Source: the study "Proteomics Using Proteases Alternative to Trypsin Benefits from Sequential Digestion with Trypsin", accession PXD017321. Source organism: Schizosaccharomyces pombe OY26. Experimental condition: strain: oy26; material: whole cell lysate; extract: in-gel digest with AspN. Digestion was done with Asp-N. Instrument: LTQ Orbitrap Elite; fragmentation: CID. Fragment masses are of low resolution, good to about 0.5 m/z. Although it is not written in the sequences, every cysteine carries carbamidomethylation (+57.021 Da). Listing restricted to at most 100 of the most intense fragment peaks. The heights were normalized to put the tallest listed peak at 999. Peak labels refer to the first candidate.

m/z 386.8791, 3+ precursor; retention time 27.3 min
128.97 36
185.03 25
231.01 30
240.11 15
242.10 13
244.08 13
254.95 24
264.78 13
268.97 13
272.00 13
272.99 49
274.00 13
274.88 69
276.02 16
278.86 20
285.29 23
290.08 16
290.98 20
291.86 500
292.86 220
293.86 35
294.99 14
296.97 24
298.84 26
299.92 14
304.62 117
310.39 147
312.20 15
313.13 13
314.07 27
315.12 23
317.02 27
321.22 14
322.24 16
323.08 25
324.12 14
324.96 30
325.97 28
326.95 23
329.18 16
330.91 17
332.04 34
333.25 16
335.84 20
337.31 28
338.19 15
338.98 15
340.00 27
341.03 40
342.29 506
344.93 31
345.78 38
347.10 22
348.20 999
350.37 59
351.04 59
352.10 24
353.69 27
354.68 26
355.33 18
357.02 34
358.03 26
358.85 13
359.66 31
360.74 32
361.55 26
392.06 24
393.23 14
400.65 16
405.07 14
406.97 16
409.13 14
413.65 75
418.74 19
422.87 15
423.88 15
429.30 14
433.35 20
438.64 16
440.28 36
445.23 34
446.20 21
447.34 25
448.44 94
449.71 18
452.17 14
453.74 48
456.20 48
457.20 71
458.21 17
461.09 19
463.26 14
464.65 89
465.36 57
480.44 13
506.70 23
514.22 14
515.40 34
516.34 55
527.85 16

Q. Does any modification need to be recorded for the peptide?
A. No modification to report.

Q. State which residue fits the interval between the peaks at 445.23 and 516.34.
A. Spacing 71.11 -> alanine (A), residue mass 71.04.

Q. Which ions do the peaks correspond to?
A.
y4: 445.23
y5 +A: 516.34
y8++ +QRK: 464.65
y8+++: 310.39
b2 +DD: 231.01

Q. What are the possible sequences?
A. DDQRKALQGK (very strong)

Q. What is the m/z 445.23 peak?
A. The peak at m/z 445.23 is y4: the last 4 residues (LQGK), charge 1+.

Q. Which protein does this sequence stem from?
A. Uncharacterized protein C12G12.07c (SPAC12G12.07c, Q09871), residues 60 to 69.

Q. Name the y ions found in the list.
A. y4, y5 and y8.

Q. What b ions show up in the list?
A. b2.